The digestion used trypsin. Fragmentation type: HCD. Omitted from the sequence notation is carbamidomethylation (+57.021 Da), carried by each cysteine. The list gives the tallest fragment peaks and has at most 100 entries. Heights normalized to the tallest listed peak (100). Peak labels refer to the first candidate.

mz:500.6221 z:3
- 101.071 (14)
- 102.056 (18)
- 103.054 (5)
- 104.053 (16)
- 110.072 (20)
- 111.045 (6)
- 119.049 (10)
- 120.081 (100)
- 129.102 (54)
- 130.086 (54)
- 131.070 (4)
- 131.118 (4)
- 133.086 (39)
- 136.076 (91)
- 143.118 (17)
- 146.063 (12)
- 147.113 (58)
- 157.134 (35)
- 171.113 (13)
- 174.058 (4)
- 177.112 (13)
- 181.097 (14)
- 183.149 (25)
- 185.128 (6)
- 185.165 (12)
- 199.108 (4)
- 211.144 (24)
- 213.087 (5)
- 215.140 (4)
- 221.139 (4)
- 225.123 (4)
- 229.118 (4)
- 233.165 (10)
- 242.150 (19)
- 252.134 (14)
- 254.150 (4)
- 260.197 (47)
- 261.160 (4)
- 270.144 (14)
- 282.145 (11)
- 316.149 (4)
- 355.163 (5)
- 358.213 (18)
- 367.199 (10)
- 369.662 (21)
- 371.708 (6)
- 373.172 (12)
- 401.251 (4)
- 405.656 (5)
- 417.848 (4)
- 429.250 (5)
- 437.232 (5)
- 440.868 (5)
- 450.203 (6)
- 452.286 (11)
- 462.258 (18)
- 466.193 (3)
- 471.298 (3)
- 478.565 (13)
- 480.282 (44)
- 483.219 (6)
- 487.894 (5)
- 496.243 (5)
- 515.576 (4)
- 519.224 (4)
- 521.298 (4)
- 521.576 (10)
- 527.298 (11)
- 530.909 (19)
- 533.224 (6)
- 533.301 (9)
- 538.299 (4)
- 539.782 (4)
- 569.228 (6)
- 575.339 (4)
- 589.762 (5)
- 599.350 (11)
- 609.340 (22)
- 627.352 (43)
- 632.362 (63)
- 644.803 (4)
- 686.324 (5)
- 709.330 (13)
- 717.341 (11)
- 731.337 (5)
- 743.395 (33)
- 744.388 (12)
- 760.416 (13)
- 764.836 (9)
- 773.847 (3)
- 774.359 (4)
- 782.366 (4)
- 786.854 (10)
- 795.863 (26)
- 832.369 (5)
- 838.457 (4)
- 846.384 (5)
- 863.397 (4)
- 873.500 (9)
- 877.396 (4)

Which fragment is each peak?
101.071 = immonium Q, 120.081 = immonium F, 129.102 = y1-H2O, 130.086 = y1-NH3, 147.113 = y1, 171.113 = a2, 181.097 = b2-H2O, 183.149 = int PI-CO, 199.108 = b2, 211.144 = int PI, 229.118 = int DL, 233.165 = int IF-CO, 242.150 = a3, 252.134 = b3-H2O, 260.197 = y2, 261.160 = int IF, 270.144 = b3, 316.149 = int LSD, 358.213 = int PIF, 367.199 = b4, 371.708 = y7-H2O^2, 373.172 = int GLSD, 429.250 = int APIF, 452.286 = a5, 462.258 = y4, 471.298 = int PIFL, 480.282 = b5, 575.339 = y5, 609.340 = b6-H2O, 627.352 = b6, 632.362 = y6, 743.395 = y7-NH3, 760.416 = y7, 873.500 = y8

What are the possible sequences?
  PTAPIFLQGLSDLK (99%)

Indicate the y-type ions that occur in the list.
y1, y2, y4, y5, y6, y7 and y8.

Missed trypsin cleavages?
There are none.